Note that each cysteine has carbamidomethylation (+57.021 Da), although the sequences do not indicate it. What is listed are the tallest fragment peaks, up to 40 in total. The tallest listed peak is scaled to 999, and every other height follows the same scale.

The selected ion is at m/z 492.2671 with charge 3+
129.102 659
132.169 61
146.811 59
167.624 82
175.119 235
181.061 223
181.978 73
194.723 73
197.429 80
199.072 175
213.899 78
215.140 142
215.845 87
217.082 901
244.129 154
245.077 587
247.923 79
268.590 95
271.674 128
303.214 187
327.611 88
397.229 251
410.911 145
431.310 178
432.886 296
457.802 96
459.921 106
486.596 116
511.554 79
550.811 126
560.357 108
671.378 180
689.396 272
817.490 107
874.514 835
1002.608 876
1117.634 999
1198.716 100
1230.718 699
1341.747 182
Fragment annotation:
175.119 → y1+ +R
303.214 → y2+ +K
431.310 → y3+ +K
560.357 → y4+ +E
689.396 → y5+ +E
817.490 → y6+ +K
874.514 → y7+ +G
1002.608 → y8+ +K
1117.634 → y9+ +D
1230.718 → y10+ +I
410.911 → y10+++
245.077 → b2+ +DE
271.674 → y4-H2O++
671.378 → y5-H2O+
550.811 → y9-NH3++
1341.747 → y11-H2O+
217.082 → a2+
486.596 → precursor-NH3+++
244.129 → internal-DK
Assignment: DEIDKGKEEKKR
Posterior probability: 99%
Molecular formula: C61H107N19O23 | Theoretical neutral mass: 1473.7787 Da | Error: +0.5 ppm | Bonds covered: 10 of 11 | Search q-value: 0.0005 | Source protein: protein-synthesizing GTPase (tufm-2, G5EDF5) | Position in protein: 81-92 | Organism: Caenorhabditis elegans | Precursor neutral mass: 1473.779 Da | Specificity: one end was not made by the enzyme | Order not fixed by the main ion series: D1-E2

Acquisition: The biological material was derived from Caenorhabditis elegans. Sample details: strain: syp-4::ha(ie29); gfp::cosa-1(meIs8); genotype: HA-tagged SYP-4, GFP-tagged COSA-1; material: meiotic nuclei from germline; time: young adult (48 hours after L1); medium: peptone-enriched nematode growth medium with E. coli OP50; treatment: bait: anti-HA antibody (SYP-4::HA); extract: anti-HA immunoprecipitation, in-gel digestion. Digested with chymotrypsin.